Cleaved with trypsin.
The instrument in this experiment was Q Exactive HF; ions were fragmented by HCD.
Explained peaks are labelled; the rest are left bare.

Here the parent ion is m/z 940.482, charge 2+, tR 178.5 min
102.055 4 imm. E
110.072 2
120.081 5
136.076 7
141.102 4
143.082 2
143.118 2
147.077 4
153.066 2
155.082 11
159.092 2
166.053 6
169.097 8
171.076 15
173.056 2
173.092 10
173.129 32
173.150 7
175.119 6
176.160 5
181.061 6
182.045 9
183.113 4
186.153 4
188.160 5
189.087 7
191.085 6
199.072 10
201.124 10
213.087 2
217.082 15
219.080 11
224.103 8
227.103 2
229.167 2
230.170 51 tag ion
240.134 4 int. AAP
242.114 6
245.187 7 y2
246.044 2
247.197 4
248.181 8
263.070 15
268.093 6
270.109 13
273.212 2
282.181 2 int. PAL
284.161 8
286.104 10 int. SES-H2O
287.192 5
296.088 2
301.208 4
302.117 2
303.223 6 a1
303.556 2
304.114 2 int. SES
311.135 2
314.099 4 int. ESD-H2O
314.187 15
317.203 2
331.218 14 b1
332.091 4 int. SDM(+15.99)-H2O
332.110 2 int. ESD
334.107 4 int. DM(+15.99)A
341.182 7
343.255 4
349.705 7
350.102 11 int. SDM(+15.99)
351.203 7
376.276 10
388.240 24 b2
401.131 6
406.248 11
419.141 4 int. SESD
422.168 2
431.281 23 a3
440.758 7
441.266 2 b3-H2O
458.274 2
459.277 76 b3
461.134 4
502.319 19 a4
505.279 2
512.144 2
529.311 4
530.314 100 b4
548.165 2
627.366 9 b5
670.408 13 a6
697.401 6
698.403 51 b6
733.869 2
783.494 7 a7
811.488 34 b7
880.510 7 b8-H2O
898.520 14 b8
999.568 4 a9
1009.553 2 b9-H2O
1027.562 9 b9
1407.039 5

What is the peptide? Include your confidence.
(+229.16)-TGAAPALSESDM(+15.99)ATSLL (99%)

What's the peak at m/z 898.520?
The peak at m/z 898.520 belongs to b8, i.e. the first 8 residues (TGAAPALS), charge 1+.

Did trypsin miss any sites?
Zero missed sites.